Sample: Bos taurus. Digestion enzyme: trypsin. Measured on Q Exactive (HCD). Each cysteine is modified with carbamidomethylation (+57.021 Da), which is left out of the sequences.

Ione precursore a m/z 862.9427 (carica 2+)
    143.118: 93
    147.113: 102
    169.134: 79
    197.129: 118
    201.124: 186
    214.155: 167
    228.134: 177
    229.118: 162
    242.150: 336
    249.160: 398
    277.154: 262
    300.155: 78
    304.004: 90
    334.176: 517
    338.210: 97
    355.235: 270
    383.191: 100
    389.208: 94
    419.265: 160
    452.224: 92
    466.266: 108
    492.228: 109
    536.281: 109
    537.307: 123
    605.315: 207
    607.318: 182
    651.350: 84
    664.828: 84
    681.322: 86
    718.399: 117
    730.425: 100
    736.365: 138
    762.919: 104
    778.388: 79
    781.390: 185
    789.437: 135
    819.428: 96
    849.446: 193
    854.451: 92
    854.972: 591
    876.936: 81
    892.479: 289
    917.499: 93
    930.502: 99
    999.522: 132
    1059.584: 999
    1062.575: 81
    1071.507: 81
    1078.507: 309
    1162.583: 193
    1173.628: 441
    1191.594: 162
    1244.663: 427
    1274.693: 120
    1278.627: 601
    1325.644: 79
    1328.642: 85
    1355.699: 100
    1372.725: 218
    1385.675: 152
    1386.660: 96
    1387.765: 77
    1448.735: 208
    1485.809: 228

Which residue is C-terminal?
Lysine, K.

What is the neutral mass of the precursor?
From (m/z − 1.00728) × 2 we get 1723.871 Da.

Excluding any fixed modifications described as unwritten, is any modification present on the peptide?
Yes. What should be reported: deamidation on Q8.

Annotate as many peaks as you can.
y_1: 147.113
a_2: 249.160
b_2: 277.154
b_3: 334.176
y_4: 492.228
y_5: 605.315
y_6: 718.399
y_7: 789.437
y_9: 1078.507
y_10: 1191.594
y_11: 1278.627
y_13: 1448.735

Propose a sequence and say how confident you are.
LYGISLCQ(deam)AILDETK
Confidence: 0.99

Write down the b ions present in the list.
b2 and b3.

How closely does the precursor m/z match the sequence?
Theoretical m/z 862.9424; mass error +0.4 ppm.

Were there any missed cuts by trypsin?
No, none.

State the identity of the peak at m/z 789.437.
It is y_7 at m/z 789.437: the last 7 residues (AILDETK), charge 1+.